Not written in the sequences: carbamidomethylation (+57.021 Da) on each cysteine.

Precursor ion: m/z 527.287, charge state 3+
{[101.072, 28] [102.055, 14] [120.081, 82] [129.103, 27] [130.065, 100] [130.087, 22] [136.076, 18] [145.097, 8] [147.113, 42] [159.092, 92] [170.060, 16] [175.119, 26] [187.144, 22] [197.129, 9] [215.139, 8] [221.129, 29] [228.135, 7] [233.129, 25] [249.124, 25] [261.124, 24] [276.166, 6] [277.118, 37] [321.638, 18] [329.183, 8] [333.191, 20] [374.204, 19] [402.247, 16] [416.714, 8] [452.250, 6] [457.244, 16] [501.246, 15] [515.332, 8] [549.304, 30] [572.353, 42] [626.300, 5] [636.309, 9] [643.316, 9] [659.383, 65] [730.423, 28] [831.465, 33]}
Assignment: FEVPYLTASGIQVR
Estimated confidence: very high, 99%
Alternatives: none found
Theoretical neutral mass: 1578.8406 Da | Matched intensity: 43% | Backbone bonds with an ion: 9 of 13 | Protein match: Mu-adaptin 1, putative (Tb07.13M20.120, Q57YC8) | Location: 389-402 | Protein's organism: Trypanosoma brucei | Measured neutral mass: 1578.839 Da
Annotated peaks:
{[101.072, 28][Imm-Q] [102.055, 14][Imm-E] [120.081, 82][Imm-F] [129.103, 27][unassigned] [130.065, 100][unassigned] [130.087, 22][unassigned] [136.076, 18][Imm-Y] [145.097, 8][unassigned] [147.113, 42][unassigned] [159.092, 92][unassigned] [170.060, 16][unassigned] [175.119, 26][y1] [187.144, 22][unassigned] [197.129, 9][unassigned] [215.139, 8][unassigned] [221.129, 29][unassigned] [228.135, 7][unassigned] [233.129, 25][unassigned] [249.124, 25][a2] [261.124, 24][unassigned] [276.166, 6][unassigned] [277.118, 37][b2] [321.638, 18][unassigned] [329.183, 8][int(ASGI)] [333.191, 20][unassigned] [374.204, 19][unassigned] [402.247, 16][y3] [416.714, 8][unassigned] [452.250, 6][unassigned] [457.244, 16][unassigned] [501.246, 15][unassigned] [515.332, 8][y4] [549.304, 30][unassigned] [572.353, 42][y5] [626.300, 5][unassigned] [636.309, 9][b5] [643.316, 9][unassigned] [659.383, 65][y6] [730.423, 28][y7] [831.465, 33][y8]}

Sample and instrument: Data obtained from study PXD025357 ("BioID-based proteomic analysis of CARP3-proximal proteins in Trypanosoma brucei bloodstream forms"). organism=Trypanosoma brucei. BioID streptavidin enrichment; short SDS-PAGE single band, reduction, alkylation, in-gel trypsin digest; nanoLC C18 108 min gradient on Q Exactive, positive mode, top-12 data-dependent HCD. Experimental condition: material: cells; time: bloodstream form. Cleavage enzyme: trypsin. The instrument in this experiment was Q Exactive. Where isotope peaks gave a fragment's charge, it was converted to its singly charged m/z.